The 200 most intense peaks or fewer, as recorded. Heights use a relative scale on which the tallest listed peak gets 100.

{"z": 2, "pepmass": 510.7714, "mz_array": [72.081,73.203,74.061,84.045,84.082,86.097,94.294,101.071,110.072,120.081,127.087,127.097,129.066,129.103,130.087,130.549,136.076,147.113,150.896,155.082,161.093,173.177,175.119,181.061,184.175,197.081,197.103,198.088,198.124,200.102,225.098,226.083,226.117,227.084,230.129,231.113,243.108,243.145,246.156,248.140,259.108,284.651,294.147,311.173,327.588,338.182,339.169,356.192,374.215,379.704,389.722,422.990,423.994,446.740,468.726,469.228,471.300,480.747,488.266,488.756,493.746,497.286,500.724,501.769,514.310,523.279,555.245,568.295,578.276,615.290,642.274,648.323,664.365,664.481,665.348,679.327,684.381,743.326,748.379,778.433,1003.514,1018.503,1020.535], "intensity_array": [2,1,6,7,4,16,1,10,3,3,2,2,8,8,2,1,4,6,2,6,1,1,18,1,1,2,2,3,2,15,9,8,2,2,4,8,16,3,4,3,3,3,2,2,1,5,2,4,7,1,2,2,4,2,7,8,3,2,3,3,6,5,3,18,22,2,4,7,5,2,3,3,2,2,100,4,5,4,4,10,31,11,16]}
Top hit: QNLPH[Carbamidomethyl]QAR - 90%
Modified residues: carbamidomethylation on H5 | Formula: C42H69N17O13 | Monoisotopic mass: 1019.5261 Da | Error: +2.1 ppm | Intensity explained: 53% | Bonds covered: 7 of 7 | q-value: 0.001 | Neutral mass: 1019.528 Da
Identified fragments:
- imm Q-17, 84.045
- imm L/I, 86.097
- a1, 101.071
- imm H, 110.072
- y1, 175.119
- QA internal, 200.102
- b2-18, 225.098
- b2-17, 226.083
- b2-17+i, 227.084
- b2, 243.108
- y2, 246.156
- y4(2+), 284.651
- b3-18, 338.182
- b3-17, 339.169
- b3, 356.192
- y3, 374.215
- y6(2+), 389.722
- y7(2+), 446.740
- precursor-18(2+), 501.769
- y4, 568.295
- y5-17, 648.323
- y5, 665.348
- y6, 778.433
- precursor, 1020.535

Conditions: The analysed material came from Pseudomonas aeruginosa BWHPSA046. Sample details: strain: PAO1; material: total cell lysate; extract: streptavidin enrichment of desthiobiotin-clicked proteins. Proteins were cut into peptides with trypsin. The instrument used was Q Exactive Plus. Note that fragments of known charge are reported as if singly charged.